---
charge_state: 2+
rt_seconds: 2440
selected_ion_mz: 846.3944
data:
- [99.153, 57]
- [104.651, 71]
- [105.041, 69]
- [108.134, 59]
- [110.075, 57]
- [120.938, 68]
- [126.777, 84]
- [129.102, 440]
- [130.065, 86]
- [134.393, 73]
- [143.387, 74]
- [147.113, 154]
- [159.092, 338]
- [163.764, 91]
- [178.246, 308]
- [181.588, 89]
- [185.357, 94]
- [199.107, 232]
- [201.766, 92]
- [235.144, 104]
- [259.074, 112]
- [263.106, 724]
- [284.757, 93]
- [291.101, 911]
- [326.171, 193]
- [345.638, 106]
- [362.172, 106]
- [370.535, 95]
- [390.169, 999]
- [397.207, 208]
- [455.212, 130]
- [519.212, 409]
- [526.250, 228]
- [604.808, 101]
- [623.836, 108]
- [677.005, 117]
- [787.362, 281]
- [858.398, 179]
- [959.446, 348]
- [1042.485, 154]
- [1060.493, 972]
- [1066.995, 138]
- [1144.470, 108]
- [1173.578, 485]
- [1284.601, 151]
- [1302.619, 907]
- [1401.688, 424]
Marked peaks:
  129.102 y1-H2O
  147.113 y1
  263.106 a2
  291.101 b2
  326.171 b3-CH4SO
  362.172 a3
  390.169 b3
  397.207 y3
  455.212 b4-CH4SO
  519.212 b4
  526.250 y4
  787.362 y6
  858.398 y7
  959.446 y8
  1042.485 y9-H2O
  1060.493 y9
  1173.578 y10
  1284.601 y11-H2O
  1302.619 y11
  1401.688 y12
Peptide: M[Oxidation]E[Methyl]VEITTANFESYK [probable, 90%]
Modified residues: oxidation on M1 and methylation on E2; Share of listed intensity explained: 74%; Backbone bonds with an ion: 10 of 13; Source protein: Thioredoxin (trxA, A0A0H5B082); Taxon: Prevotella intermedia; Neutral mass: 1690.774 Da; Residues whose order the peaks leave open: M1-E2, N9-F10, S12-Y13

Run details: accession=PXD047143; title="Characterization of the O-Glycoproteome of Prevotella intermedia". Material from Prevotella intermedia ATCC 25611 = DSM 20706 was analysed. The sample: strain: ATCC 25611. Protein cleavage by trypsin. MS instrument: Orbitrap Fusion Lumos.